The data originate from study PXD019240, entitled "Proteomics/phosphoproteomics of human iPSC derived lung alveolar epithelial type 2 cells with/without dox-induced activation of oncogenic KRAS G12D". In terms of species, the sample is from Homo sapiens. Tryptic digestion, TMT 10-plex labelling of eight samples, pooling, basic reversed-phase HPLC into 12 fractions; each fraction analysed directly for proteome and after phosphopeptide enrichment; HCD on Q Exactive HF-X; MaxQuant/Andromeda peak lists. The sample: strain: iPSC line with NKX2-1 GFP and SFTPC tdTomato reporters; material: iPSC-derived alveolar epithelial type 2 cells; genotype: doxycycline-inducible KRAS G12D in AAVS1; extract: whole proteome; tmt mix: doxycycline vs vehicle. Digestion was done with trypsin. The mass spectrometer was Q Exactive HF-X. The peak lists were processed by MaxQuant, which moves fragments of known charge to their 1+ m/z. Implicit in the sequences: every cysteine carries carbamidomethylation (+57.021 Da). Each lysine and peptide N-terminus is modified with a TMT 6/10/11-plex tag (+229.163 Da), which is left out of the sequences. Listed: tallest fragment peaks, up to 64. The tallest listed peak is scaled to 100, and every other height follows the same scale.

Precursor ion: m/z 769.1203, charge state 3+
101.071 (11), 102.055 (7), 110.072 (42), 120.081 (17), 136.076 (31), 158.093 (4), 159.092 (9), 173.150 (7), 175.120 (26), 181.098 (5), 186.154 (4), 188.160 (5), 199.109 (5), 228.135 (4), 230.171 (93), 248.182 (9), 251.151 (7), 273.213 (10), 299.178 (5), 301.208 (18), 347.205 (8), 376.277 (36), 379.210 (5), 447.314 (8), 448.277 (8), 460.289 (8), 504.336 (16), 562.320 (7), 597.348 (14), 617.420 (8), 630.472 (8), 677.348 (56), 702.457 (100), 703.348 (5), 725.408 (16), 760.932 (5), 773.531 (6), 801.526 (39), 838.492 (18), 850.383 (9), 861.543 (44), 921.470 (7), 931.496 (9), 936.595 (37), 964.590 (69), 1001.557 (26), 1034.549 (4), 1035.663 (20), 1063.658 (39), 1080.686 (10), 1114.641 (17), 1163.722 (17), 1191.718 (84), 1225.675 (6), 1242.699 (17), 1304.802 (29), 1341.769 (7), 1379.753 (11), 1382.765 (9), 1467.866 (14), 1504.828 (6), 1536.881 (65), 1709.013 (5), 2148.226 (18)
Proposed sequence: KDVYVQLYLQHLTAR
Match confidence: confident
Elemental formula: C101[13C]8H175N25[15N]2O27
Theoretical neutral mass: 2304.3360 Da
Mass error: +1.3 ppm
Matched intensity: 65%
Backbone bonds with an ion: 12 of 14
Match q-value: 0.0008
Measured neutral mass: 2304.339 Da
Fragment matches:
702.46: b2
230.17: intact tag
1191.72: b6
964.59: b4
110.07: imm(H)
1063.66: b5
801.53: b3
936.60: a4
136.08: imm(Y)
1304.80: b7
175.12: y1
1001.56: y8
1035.66: a5
838.49: y7
1163.72: a6
1242.70: y10
1114.64: y9
725.41: y6
1467.87: b8
597.35: y5
101.07: imm(Q)
460.29: y4
347.21: y3
251.15: internal HL
1341.77: y11
1504.83: y12
773.53: a3
1225.68: y10-NH3
379.21: internal LQH
1709.01: b10
299.18: y5++
158.09: y1-NH3
228.14: internal VQ